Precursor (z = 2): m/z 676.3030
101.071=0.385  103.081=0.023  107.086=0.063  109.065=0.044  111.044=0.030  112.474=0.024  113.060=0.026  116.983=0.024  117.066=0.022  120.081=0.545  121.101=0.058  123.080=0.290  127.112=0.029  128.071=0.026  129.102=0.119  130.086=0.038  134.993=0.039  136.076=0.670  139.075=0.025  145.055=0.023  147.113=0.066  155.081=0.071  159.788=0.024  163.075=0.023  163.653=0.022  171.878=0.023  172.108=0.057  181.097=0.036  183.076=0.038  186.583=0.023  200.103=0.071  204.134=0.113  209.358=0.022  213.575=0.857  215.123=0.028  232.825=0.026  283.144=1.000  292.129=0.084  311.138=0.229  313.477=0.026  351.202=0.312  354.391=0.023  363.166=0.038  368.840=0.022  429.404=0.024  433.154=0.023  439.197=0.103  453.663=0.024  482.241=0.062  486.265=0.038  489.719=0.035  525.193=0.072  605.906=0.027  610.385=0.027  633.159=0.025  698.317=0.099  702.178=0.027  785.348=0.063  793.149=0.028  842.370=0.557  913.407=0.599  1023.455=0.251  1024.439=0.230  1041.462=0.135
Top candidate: FYQAGSSEMFGK
Confidence in the match: confident, 99%
Lower-ranked matches: none
PTMs: none
Formula: C61H86N14O19S
Calculated mass: 1350.5914 Da
Precursor error: +0.0 ppm
Intensity explained: 71%
Bond coverage: 9 of 11
Protein match: GDP-mannose 4,6-dehydratase (rfbD, P72586)
Organism: Synechocystis sp.
Identified fragments:
| m/z | ion |
|---|---|
| 147.113 | y1 |
| 204.134 | y2 |
| 351.202 | y3 |
| 482.241 | y4 |
| 698.317 | y6 |
| 785.348 | y7 |
| 842.370 | y8 |
| 913.407 | y9 |
| 1041.462 | y10 |
| 311.138 | b2 |
| 439.197 | b3 |
| 129.102 | y1-H2O |
| 130.086 | y1-NH3 |
| 1023.455 | y10-H2O |
| 1024.439 | y10-NH3 |
| 283.144 | a2 |
| 172.108 | QA-CO internal |
| 200.103 | QA internal |
| 292.129 | YQ internal |
| 363.166 | YQA internal |
| 101.071 | immonium Q |
| 120.081 | immonium F |
| 136.076 | immonium Y |

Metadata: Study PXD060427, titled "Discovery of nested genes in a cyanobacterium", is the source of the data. The sample was obtained from Synechocystis sp. PCC 6803. Cleaved with trypsin. Spectra were acquired on Q Exactive HF. The software merged each recognised isotope cluster into one peak at charge 1.